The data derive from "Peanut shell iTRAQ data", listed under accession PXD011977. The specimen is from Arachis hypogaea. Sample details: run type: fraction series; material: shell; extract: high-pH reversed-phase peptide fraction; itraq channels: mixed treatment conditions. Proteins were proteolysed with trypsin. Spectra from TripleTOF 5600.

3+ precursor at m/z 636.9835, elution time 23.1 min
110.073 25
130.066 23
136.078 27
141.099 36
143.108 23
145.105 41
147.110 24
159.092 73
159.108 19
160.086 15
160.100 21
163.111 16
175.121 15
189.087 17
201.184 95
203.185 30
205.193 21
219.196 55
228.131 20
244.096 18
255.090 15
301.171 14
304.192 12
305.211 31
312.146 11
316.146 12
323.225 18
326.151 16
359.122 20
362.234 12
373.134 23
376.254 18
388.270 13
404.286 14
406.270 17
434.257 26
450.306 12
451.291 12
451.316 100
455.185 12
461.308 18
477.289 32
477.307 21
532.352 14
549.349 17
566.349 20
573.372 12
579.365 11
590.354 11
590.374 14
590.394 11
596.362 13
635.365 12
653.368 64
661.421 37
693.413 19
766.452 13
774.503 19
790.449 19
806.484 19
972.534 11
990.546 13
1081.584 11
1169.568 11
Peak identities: y1 451.316 | immonium W 159.092 | y3 653.368 | whole tag 305.211 | internal NEE 373.134 | b2 228.131 | y2 566.349 | y4 766.452 | y3-H2O 635.365 | b4-NH3 455.185 | internal ISD 316.146 | y6 1081.584
Best hit: LNEDINEEWISDK[+304.2054]
Match probability: 0.99
Modified residues: an iTRAQ 8-plex tag on K13
Chemical formula: C76[13C]7H129N20[15N]O30
Precursor mass error: -6.9 ppm
Bonds covered: 6 of 12